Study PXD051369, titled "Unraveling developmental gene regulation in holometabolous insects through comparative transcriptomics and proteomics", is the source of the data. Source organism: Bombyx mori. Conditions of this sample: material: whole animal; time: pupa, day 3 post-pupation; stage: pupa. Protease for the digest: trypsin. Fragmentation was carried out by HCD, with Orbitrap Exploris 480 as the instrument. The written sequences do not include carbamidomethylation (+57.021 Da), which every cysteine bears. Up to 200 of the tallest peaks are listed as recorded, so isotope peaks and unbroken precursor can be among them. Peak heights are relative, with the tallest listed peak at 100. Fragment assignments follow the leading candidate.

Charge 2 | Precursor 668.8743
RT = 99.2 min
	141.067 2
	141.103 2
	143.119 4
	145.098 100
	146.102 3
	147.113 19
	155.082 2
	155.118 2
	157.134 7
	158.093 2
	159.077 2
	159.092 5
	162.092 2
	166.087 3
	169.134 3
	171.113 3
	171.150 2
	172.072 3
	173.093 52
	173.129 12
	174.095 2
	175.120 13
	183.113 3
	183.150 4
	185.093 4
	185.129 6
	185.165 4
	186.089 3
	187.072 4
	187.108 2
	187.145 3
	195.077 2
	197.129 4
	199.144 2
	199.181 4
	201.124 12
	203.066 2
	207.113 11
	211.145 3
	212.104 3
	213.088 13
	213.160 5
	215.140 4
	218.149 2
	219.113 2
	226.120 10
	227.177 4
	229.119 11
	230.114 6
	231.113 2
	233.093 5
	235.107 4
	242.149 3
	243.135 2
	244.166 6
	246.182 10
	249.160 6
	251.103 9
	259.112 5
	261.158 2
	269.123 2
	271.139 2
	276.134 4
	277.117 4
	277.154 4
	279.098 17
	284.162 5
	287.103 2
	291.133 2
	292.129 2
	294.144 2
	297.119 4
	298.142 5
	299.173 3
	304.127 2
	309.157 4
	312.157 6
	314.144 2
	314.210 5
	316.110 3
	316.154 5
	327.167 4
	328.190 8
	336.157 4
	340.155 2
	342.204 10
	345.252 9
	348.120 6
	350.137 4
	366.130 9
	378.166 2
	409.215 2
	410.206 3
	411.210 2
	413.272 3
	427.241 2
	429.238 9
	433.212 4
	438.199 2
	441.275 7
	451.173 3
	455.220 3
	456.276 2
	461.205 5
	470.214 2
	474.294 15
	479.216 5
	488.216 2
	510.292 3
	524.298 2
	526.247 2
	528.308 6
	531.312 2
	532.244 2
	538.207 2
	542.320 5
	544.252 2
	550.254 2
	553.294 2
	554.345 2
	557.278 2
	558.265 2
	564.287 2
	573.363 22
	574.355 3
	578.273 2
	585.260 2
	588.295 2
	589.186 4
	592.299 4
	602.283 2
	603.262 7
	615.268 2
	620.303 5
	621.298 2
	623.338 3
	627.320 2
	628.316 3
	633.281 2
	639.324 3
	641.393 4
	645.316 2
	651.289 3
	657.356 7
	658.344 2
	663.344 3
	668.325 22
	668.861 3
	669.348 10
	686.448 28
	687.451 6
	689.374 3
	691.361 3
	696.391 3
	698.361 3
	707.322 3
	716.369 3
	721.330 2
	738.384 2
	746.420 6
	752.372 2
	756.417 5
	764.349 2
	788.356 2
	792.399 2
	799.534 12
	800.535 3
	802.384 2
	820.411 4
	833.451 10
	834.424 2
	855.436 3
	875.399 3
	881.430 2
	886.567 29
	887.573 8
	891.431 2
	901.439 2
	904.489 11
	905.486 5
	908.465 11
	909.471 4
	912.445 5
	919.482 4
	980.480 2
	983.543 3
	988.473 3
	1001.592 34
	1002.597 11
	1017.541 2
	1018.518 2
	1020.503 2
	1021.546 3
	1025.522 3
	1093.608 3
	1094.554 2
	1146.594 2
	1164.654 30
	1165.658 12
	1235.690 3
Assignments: 145.098 a2, 173.093 b2, 1001.592 y9, 1164.654 y10, 886.567 y8, 686.448 y6, 573.363 y5, 147.113 y1, 279.098 internal YD, 474.294 y4, 799.534 y7, 1165.658 y10+i, 1002.597 y9+i, 207.113 internal AY-CO, 229.119 internal VE, 246.182 y2, 342.204 internal IVE, 366.130 internal YDS, 345.252 y3, 429.238 internal DSLI, 251.103 internal YD-CO, 328.190 internal VEV, 887.573 y8+i, 441.275 internal IVEV, 348.120 internal YDS-H2O, 687.451 y6+i, 479.216 internal YDSL, 316.154 internal DSL, 298.142 internal DSL-H2O, 213.160 internal IV, 314.210 internal SLI, 199.181 internal LI-CO, 227.177 internal LI, 185.165 internal IV-CO, 350.137 internal AYD, 235.107 internal AY, 336.157 b3, 146.102 a2+i, 800.535 y7+i, 1235.690 y11, 155.082 b2-H2O, 203.066 internal DS, 174.095 b2+i, 199.144 internal VV, 171.150 internal VV-CO
Candidate: TAYDSLIVEVVK
ID confidence: firm, 99%
Calculated mass: 1335.7286 Da | Share of listed intensity explained: 50% | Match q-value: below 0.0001 | Observed mass: 1335.734 Da | Order not fixed by the main ion series: none
Probable second peptide in the scan: SLSECGLQLIASGGTATALR (3+, m/z 669.02): 175.120 y1, 201.124 b2, 746.420 y8, 833.451 y9, 875.399 b8, 904.489 y10